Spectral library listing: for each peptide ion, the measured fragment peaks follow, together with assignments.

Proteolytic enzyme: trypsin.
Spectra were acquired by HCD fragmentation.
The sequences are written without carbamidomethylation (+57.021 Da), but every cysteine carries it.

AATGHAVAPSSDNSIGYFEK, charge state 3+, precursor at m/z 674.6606
147.113 [16%] y1+;
169.098 [11%] AP internal;
187.072 [9%];
197.093 [8%];
214.119 [10%];
215.140 [7%];
226.118 [9%] b3-H2O+;
240.135 [10%];
243.134 [10%];
258.145 [18%] y2-H2O+;
259.093 [10%];
275.208 [8%];
276.156 [15%] y2+;
277.118 [9%] FE internal;
292.129 [10%];
316.114 [12%];
354.166 [7%];
355.165 [10%];
367.171 [9%] ATGH internal;
368.161 [9%] GYF internal;
372.179 [10%];
387.152 [13%] PSSD internal;
410.215 [11%] a5+;
423.224 [33%] y3+;
430.157 [9%];
438.207 [19%] b5+;
443.178 [8%];
466.243 [8%];
480.261 [11%];
481.254 [13%] a6+;
509.247 [37%] b6+;
537.280 [15%];
580.326 [10%] a7+;
586.288 [10%] y4+;
590.309 [7%] b7-H2O+;
608.316 [58%] b7+;
625.287 [9%];
643.310 [73%] y5+;
651.362 [11%] a8+;
661.344 [9%] b8-H2O+;
679.353 [100%] b8+;
685.303 [7%];
733.411 [12%];
756.394 [28%] y6+;
761.364 [8%];
762.364 [12%];
771.350 [7%];
813.400 [9%];
843.426 [21%] y7+;
861.424 [8%];
862.444 [14%];
863.436 [9%] b10+;
879.487 [9%];
940.446 [8%] y18++;
957.473 [13%] y8+;
959.505 [75%];
1070.543 [8%];
1072.497 [9%] y9+;
1087.584 [7%];
1159.538 [8%] y10+;
1246.564 [7%] y11+;
1248.555 [9%] b14-H2O+;
1250.618 [11%];
1379.669 [9%] b15+
Reliability: 99%

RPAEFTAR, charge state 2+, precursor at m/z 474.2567
70.066 [100%] imm. P;
72.082 [39%];
74.061 [18%] imm. T;
84.045 [21%] imm. E-H2O;
84.082 [29%];
86.097 [91%];
87.056 [7%];
101.072 [8%];
102.056 [22%] imm. E;
106.051 [6%];
110.072 [42%];
112.087 [31%] imm. R-NH3;
115.087 [15%];
116.071 [12%];
120.081 [14%] imm. F;
129.066 [6%];
129.103 [58%];
130.086 [20%];
133.044 [7%];
136.075 [13%];
140.082 [6%];
145.097 [6%];
147.113 [34%];
157.097 [8%];
157.108 [27%] y1-H2O+;
157.134 [9%];
158.092 [21%] y1-NH3+;
169.097 [8%];
173.129 [8%];
175.107 [9%];
175.120 [72%] y1+;
185.128 [10%];
187.145 [8%];
201.124 [6%];
201.584 [6%];
203.102 [7%];
215.139 [18%];
216.097 [8%];
223.156 [6%];
234.124 [8%];
234.145 [6%];
251.150 [14%];
260.197 [20%];
262.140 [8%];
288.204 [12%];
291.165 [15%];
329.180 [7%];
396.206 [12%] y7++;
417.687 [10%];
444.732 [16%];
452.248 [7%];
465.252 [22%] prec-H2O++;
465.746 [45%] prec-NH3++;
494.269 [9%] y4+;
537.281 [6%];
623.318 [10%] y5+;
694.353 [10%] y6+;
697.305 [23%];
702.345 [8%] b6+;
728.367 [6%];
745.400 [12%];
791.411 [26%] y7+;
792.403 [10%];
888.444 [10%]
Reliability: 99%

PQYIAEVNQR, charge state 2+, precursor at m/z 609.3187
86.097 [66%] imm. L/I;
101.072 [22%] imm. Q;
102.056 [8%] imm. E;
110.072 [37%];
110.280 [5%];
115.087 [44%];
120.081 [27%];
129.066 [8%];
129.103 [22%];
130.086 [11%];
136.076 [26%] imm. Y;
138.055 [20%];
142.123 [6%];
147.113 [19%];
157.061 [7%];
173.128 [6%];
175.119 [26%] y1+;
187.144 [16%];
197.129 [6%];
198.124 [29%] a2+;
201.124 [6%];
202.053 [6%];
215.139 [17%];
216.098 [6%];
225.044 [6%];
226.119 [100%] b2+;
231.114 [9%];
239.095 [6%];
249.098 [6%];
249.124 [6%];
254.150 [10%];
258.145 [9%];
264.134 [5%] QY-CO internal;
267.107 [5%];
274.121 [7%];
292.129 [5%] QY internal;
343.234 [5%];
389.182 [33%] b3+;
400.196 [6%] y3-NH3+;
417.221 [7%] y3+;
461.248 [5%];
472.289 [5%];
474.271 [5%] a4+;
502.263 [5%] b4+;
516.293 [16%] y4+;
551.784 [8%] y9-H2O++;
559.765 [6%];
580.395 [8%];
591.288 [5%];
600.797 [7%];
601.294 [7%];
618.311 [5%];
645.329 [14%] y5+;
646.342 [10%];
716.369 [55%] y6+;
747.355 [9%];
829.454 [41%] y7+;
848.396 [19%];
896.438 [7%];
992.518 [72%] y8+;
1004.498 [12%];
1103.548 [11%] y9-NH3+;
1105.528 [9%];
1120.573 [13%] y9+
Reliability: 99%